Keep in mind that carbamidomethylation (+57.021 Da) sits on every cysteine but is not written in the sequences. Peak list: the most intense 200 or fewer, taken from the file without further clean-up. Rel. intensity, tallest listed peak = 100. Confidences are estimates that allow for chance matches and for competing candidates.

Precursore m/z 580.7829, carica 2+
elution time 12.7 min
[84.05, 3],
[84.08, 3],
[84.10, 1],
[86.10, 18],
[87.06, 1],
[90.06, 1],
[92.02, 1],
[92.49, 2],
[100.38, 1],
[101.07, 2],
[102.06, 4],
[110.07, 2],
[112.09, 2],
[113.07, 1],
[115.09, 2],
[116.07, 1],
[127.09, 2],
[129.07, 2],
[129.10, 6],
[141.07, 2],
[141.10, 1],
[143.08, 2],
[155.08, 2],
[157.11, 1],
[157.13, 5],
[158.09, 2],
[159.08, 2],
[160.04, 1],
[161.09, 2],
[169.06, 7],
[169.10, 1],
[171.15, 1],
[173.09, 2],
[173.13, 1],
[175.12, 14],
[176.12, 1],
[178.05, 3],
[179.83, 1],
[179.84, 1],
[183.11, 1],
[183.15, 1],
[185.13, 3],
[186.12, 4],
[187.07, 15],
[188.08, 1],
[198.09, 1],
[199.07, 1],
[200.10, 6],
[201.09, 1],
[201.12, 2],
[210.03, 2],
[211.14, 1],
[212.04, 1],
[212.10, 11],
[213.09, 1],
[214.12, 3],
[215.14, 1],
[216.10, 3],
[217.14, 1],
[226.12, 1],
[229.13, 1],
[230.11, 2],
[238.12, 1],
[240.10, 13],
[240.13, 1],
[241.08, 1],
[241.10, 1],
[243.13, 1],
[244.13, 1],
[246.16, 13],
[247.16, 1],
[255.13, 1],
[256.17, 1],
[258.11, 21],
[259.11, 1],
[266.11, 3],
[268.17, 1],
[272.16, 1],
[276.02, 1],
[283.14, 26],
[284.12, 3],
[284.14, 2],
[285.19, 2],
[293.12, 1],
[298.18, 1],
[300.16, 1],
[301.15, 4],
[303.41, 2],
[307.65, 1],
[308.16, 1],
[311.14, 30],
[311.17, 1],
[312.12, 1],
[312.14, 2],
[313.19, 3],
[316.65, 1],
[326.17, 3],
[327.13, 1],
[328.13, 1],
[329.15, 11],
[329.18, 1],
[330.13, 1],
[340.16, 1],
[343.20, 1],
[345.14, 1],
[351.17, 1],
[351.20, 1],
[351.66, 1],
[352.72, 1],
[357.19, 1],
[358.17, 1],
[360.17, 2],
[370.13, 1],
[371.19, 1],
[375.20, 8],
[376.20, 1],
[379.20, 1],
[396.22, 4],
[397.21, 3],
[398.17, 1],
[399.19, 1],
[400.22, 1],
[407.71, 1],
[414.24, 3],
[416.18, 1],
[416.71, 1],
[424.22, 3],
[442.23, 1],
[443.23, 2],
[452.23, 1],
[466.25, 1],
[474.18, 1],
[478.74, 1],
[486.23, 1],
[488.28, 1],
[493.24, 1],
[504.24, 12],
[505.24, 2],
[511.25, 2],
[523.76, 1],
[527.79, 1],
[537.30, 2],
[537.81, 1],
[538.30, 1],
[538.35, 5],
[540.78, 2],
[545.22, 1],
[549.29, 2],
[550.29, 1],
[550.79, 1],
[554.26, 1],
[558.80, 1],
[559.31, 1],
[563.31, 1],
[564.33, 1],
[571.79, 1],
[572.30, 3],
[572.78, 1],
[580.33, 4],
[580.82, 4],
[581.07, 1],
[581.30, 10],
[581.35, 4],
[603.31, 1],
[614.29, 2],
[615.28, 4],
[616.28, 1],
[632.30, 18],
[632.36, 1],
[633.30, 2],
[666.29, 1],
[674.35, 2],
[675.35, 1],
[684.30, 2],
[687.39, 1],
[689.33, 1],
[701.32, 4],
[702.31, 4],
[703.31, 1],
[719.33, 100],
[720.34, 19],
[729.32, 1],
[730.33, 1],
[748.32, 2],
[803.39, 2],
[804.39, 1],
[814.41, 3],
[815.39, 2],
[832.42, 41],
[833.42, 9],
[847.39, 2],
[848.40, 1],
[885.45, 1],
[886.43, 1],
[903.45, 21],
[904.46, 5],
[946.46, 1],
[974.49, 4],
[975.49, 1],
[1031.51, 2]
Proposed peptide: EGAALSQEEAR
Confidence: 99%
Elemental formula: C46H77N15O20
Monoisotopic mass: 1159.5469 Da
Mass error: +3.7 ppm
Matched intensity: 72%
Backbone bonds with an ion: 10 of 10
Protein's organism: Candidatus Nitrospira
Residues the ladder does not order: none
Explained peaks: y1 at 175.12; y2 at 246.16; y3 at 375.20; y4 at 504.24; y5 at 632.30; y5^2+ at 316.65; y6 at 719.33; y6^2+ at 360.17; y7 at 832.42; y7^2+ at 416.71; y8 at 903.45; y8^2+ at 452.23; y9 at 974.49; y10 at 1031.51; b2 at 187.07; b3 at 258.11; b4 at 329.15; b5 at 442.23; y1-H2O at 157.11; y1-NH3 at 158.09; y2-NH3 at 229.13; y3-H2O at 357.19; y3-NH3 at 358.17; y4-H2O at 486.23; y5-H2O at 614.29; y5-NH3 at 615.28; y5-H2O^2+ at 307.65; y6-H2O at 701.32; y6-NH3 at 702.31; y6-H2O^2+ at 351.17; y6-NH3^2+ at 351.66; y7-H2O at 814.41; y7-NH3 at 815.39; y7-H2O^2+ at 407.71; y8-H2O at 885.45; y8-NH3 at 886.43; y8-H2O^2+ at 443.23; y9-H2O^2+ at 478.74; b2-H2O at 169.06; b3-H2O at 240.10; b4-H2O at 311.14; b5-H2O at 424.22; b6-H2O at 511.25; a1 at 102.06; a2 at 159.08; a3 at 230.11; a4 at 301.15; a5 at 414.24; int(AA-CO) at 115.09; int(GA) at 129.07; int(AA) at 143.08; int(AL-CO) at 157.13; int(EA-CO) at 173.09; int(LS-CO) at 173.13; int(LS-H2O) at 183.11; int(AL) at 185.13; int(SQ-H2O) at 198.09; int(GAA) at 200.10; int(EA) at 201.09; int(LS) at 201.12; int(SQ) at 216.10; int(AAL) at 256.17; int(ALS) at 272.16; int(LSQ-H2O) at 311.17; int(EEA-H2O) at 312.12; int(GAAL) at 313.19; int(SQE-H2O) at 327.13; int(LSQ) at 329.18; int(EEA) at 330.13; int(AALS) at 343.20; int(SQE) at 345.14; int(ALSQ) at 400.22; int(SQEE) at 474.18; immonium E-H2O at 84.05; immonium L/I at 86.10; immonium Q at 101.07; immonium R-NH3 at 112.09; y1 isotope at 176.12; b2 isotope at 188.08; b3-H2O isotope at 241.10; y2 isotope at 247.16; b3 isotope at 259.11; b4-H2O isotope at 312.14; y3 isotope at 376.20; y4 isotope at 505.24; y5-NH3 isotope at 616.28; y5 isotope at 633.30; y6-NH3 isotope at 703.31; y6 isotope at 720.34; y7 isotope at 833.42; y8 isotope at 904.46; y9 isotope at 975.49

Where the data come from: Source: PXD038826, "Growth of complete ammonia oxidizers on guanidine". Organism(s): Candidatus Nitrospira inopinata. Digest: trypsin. These are HCD spectra acquired on Q Exactive HF.